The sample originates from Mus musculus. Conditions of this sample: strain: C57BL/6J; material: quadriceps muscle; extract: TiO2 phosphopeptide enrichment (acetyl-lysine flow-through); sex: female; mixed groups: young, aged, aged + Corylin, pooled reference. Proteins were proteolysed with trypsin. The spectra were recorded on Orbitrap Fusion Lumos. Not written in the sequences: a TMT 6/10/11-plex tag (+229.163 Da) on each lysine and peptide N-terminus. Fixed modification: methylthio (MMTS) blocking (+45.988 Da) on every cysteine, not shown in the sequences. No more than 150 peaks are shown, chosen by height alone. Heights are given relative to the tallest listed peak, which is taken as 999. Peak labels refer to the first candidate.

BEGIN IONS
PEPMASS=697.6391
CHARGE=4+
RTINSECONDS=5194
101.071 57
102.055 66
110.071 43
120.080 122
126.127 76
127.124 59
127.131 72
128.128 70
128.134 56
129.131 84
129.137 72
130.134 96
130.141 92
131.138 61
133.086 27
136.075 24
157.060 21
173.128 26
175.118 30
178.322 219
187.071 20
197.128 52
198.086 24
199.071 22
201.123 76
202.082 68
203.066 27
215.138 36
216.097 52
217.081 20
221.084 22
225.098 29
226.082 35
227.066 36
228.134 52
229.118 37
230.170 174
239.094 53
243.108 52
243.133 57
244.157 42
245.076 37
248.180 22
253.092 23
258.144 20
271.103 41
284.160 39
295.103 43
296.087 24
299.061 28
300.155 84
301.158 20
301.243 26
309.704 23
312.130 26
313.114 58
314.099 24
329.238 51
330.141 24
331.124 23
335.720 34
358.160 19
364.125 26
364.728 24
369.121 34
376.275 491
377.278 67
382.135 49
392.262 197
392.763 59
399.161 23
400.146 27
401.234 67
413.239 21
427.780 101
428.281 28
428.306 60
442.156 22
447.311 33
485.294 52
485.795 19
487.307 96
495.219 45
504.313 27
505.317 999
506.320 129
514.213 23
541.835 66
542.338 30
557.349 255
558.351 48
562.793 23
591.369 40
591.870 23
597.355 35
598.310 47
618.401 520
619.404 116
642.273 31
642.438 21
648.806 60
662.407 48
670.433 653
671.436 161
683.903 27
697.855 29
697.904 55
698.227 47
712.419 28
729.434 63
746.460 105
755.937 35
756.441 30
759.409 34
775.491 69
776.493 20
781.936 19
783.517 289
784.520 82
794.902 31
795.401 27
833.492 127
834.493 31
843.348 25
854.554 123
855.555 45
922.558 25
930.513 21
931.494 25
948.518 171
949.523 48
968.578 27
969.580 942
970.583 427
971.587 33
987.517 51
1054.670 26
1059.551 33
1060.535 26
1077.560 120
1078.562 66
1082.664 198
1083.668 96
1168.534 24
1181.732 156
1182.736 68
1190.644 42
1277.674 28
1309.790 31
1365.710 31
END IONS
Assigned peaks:
376.275  y1
505.317  y2
618.401  y3
309.704  y3^2
746.460  y4
833.492  y5
948.518  y6
1077.560  y7
1190.644  y8
1277.674  y9
1059.551  y17^2
329.238  b1
428.306  b2
557.349  b3
670.433  b4
783.517  b5
854.554  b6
969.580  b7
1082.664  b8
1181.732  b9
1309.790  b10
487.307  y2-18
244.157  y2-18^2
729.434  y4-17
364.728  y4-18^2
930.513  y6-18
931.494  y6-17
1060.535  y7-17
794.902  y12-18^2
301.243  a1
642.438  a4
1054.670  a8
173.128  int(SL-28)
187.071  int(AD)
198.086  int(SQ-18)
201.123  int(SL)
202.082  int(NS)
203.066  int(DS)
215.138  int(EL-28)
216.097  int(SQ)
217.081  int(ED-28)
227.066  int(ED-18)
228.134  int(VQ)
229.118  int(VE)
243.108  int(QN)
243.133  int(EL)
245.076  int(ED)
300.155  int(LAD)
312.130  int(QNS-18)
313.114  int(DSQ-18)
330.141  int(QNS)
331.124  int(DSQ)
358.160  int(LED)
413.239  int(LLAD)
101.071  immonium Q
102.055  immonium E
230.170  intact tag
126.127  reporter ion
127.124  reporter ion
127.131  reporter ion
128.128  reporter ion
128.134  reporter ion
129.131  reporter ion
129.137  reporter ion
130.134  reporter ion
130.141  reporter ion
131.138  reporter ion
301.158  int(LAD) 13C
377.278  y1 13C
506.320  y2 13C
558.351  b3 13C
619.404  y3 13C
671.436  b4 13C
784.520  b5 13C
795.401  y12-18^2 13C
834.493  y5 13C
855.555  b6 13C
949.523  y6 13C
970.583  b7 13C
971.587  b7 13C2
1078.562  y7 13C
1083.668  b8 13C
1182.736  b9 13C
Leading candidate: VVELLADIVQNSSLEDSQIEK, 99%
Calculated monoisotopic mass: 2786.5319 Da
Error: -1.7 ppm
Matched intensity: 77%
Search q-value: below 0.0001
Organism: Mus musculus
Stretches of unproven order: N11-S12